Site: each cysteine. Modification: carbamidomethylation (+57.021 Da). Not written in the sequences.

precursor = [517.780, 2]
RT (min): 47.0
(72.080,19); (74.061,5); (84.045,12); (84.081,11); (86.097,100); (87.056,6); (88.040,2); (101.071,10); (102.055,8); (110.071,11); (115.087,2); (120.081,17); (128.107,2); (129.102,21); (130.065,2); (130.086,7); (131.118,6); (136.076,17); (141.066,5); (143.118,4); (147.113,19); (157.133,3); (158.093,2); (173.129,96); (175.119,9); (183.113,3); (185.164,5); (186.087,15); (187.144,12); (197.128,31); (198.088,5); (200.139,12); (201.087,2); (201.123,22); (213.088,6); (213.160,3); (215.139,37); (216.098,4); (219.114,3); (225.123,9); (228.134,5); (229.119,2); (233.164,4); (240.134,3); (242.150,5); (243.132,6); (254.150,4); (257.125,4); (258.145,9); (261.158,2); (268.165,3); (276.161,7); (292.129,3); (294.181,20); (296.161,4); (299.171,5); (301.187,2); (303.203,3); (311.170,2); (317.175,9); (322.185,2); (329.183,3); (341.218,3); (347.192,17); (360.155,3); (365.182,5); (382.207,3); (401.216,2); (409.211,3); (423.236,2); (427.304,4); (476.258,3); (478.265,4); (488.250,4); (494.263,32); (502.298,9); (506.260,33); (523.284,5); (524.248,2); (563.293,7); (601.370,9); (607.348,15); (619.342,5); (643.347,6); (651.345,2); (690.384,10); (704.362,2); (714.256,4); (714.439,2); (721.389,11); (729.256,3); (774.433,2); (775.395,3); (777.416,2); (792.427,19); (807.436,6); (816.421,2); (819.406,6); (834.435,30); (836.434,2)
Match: SIGSALPDFK
Estimated confidence: 99%
Calculated monoisotopic mass: 1033.5444 Da
Bonds covered: 8 of 9
Protein: Ubiquitin-like protease family profile domain-containing protein (SMACR_01423, A0A8S8ZVT2)
Protein positions: 87-96
Protein's organism: Sordaria macrospora
Observed mass: 1033.545 Da
Order not fixed by the main ion series: S1-I2
Fragment annotation: 84.081 (imm. K-NH3) | 86.097 (imm. L/I) | 88.040 (imm. D) | 120.081 (imm. F) | 129.102 (y1-H2O) | 130.086 (y1-NH3) | 147.113 (y1) | 173.129 (a2) | 183.113 (b2-H2O) | 198.088 (int GSA-H2O) | 201.123 (b2) | 213.088 (int PD) | 216.098 (int GSA) | 240.134 (b3-H2O) | 258.145 (b3) | 294.181 (y2) | 329.183 (int IGSA) | 360.155 (int PDF) | 409.211 (y3) | 488.250 (y4-H2O) | 506.260 (y4) | 619.342 (y5) | 690.384 (y6) | 777.416 (y7) | 816.421 (y8-H2O) | 834.435 (y8)
Likely co-fragmented peptide: ELANIFAEK (2+), giving 243.132 (b2) | 347.192 (y3) | 494.263 (y4) | 607.348 (y5) | 721.389 (y6) | 792.427 (y7)

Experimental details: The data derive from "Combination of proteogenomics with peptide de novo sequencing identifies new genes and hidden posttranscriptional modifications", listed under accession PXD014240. organism=Sordaria macrospora. Sample conditions: strain: R19027 (wild type); genotype: wild type; genome: PRJNA391581; material: mycelium; time: 7 days; medium: BMM liquid medium; method: trypsin digestion, pH 8. Digest: trypsin.